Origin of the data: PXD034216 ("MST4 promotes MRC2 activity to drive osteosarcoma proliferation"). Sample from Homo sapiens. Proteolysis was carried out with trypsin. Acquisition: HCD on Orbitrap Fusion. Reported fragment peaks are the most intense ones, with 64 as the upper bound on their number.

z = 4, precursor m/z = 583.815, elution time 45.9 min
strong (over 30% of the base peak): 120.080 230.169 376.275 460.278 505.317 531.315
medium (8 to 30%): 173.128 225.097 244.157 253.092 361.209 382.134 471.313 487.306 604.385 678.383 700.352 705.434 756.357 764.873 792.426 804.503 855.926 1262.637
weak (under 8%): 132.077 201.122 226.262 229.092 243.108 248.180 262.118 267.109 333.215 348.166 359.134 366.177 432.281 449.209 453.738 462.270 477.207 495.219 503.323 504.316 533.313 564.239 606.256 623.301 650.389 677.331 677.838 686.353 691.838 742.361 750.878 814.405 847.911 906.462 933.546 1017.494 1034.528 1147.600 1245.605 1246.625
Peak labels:
376.275  y1 +K[+229.1629]
505.317  y2 +E
604.385  y3 +V
705.434  y4 +T
804.503  y5 +V
933.546  y6 +E
361.209  b1 +[+229.1629]-M
460.278  b2 +V
531.315  b3 +A
678.383  b4 +F
792.426  b5 +N
906.462  b6 +N
1034.528  b7 +Q
1147.600  b8 +I
1262.637  b9 +D
700.352  b10++ +H
764.873  b11++ +E
814.405  b12++ +V
487.306  y2-H2O
244.157  y2-H2O++
1017.494  b7-NH3
1245.605  b9-NH3
691.838  b10-NH3++
756.357  b11-NH3++
855.926  b13-H2O++
333.215  a1
432.281  a2
503.323  a3
650.389  a4
173.128  VT-CO internal
201.122  VT internal
225.097  DH-CO internal
229.092  NN internal
243.108  NQ internal
253.092  DH internal
262.118  FN internal
267.109  HE internal
366.177  IDH internal
382.134  DHE internal
495.219  IDHE internal
120.080  immonium F
230.169  tag ion
Interpretation: [+229.1629]-MVAFNNQIDHEVTVEK[+229.1629]
Match probability: 99%
Modified residues: a TMT 6/10/11-plex tag on the N-terminus and a TMT 6/10/11-plex tag on K16
Chemical formula: C97[13C]8H168N24[15N]2O31S
Theoretical neutral mass: 2331.2299 Da
Backbone bonds with an ion: 15 of 15
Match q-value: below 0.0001
Precursor neutral mass: 2331.231 Da